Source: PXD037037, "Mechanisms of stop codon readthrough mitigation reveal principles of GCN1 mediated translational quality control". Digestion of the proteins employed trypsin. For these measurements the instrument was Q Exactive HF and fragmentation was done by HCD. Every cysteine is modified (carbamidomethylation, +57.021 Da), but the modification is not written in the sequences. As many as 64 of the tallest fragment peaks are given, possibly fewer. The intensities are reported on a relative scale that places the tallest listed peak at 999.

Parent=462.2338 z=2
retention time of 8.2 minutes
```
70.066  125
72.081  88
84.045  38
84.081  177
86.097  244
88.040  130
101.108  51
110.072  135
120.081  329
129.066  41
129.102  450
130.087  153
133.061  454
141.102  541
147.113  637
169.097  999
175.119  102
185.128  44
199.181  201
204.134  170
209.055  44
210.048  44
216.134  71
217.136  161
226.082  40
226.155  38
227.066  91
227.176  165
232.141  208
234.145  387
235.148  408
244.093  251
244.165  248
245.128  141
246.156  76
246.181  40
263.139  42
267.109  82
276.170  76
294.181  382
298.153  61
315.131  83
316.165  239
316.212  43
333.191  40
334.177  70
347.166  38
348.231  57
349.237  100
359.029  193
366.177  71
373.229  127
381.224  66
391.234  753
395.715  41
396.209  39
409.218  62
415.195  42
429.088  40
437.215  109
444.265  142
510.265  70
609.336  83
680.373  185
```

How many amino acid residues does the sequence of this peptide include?
Residues: 8.

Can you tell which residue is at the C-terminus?
K, lysine.

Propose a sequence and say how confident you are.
{"DQAVEHPK": "secure"}

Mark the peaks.
70.066 → immonium P
72.081 → immonium V
84.045 → immonium E-H2O
84.081 → immonium K-NH3
88.040 → a1
101.108 → immonium K
110.072 → immonium H
129.102 → y1-H2O
130.087 → y1-NH3
147.113 → y1
226.082 → b2-H2O
226.155 → y2-H2O
227.066 → b2-NH3
244.093 → b2
244.165 → y2
315.131 → b3
366.177 → int(VEH)
381.224 → y3
395.715 → y7-H2O(2+)
396.209 → y7-NH3(2+)
437.215 → int(AVEH)
510.265 → y4
609.336 → y5
680.373 → y6

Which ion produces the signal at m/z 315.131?
mz=315.131; ion=b3; description=the first 3 residues (DQA), charge 1+

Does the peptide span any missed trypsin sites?
The peptide contains none.

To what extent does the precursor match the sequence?
The m/z calculates to 462.2327, so the error is +2.4 ppm.

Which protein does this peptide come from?
ACB domain-containing protein (maa-1, Q9XTZ5, Caenorhabditis elegans), residues 119 to 126.